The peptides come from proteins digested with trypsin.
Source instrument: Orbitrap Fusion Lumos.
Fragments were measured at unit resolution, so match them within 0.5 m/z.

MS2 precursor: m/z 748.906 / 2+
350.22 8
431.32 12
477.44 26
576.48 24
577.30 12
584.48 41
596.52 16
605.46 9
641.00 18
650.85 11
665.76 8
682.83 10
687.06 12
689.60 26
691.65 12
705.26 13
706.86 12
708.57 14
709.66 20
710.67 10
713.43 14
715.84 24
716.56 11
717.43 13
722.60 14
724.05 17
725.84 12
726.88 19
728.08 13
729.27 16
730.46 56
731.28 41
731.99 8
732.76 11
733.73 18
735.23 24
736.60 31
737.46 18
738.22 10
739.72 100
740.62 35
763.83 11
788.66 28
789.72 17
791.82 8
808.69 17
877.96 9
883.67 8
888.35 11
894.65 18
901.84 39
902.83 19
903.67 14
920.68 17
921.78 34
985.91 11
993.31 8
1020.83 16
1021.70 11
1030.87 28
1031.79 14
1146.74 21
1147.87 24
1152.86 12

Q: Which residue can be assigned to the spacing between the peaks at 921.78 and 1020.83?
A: The gap equals 99.05 and corresponds to valine (V), which has a residue mass of 99.07.

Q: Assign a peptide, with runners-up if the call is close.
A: SEIHEIVLVGGSTR
Confidence: almost certain

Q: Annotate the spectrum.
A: precursor-H2O^2 (739.72), y11^2 (584.48), y9 (901.84), b8 (921.78), y8 (788.66), y10 (1030.87), y7 (689.60), y5 (477.44), y6 (576.48), b6 (709.66), y9+i (902.83), y8+i (789.72), b7 (808.69), b9 (1020.83), b5 (596.52), y10+i (1031.79), b6-H2O (691.65), y6+i (577.30), b9+i (1021.70), b6+i (710.67), y9-H2O (883.67)

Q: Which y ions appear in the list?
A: y5, y6, y7, y8, y9, y10 and y11.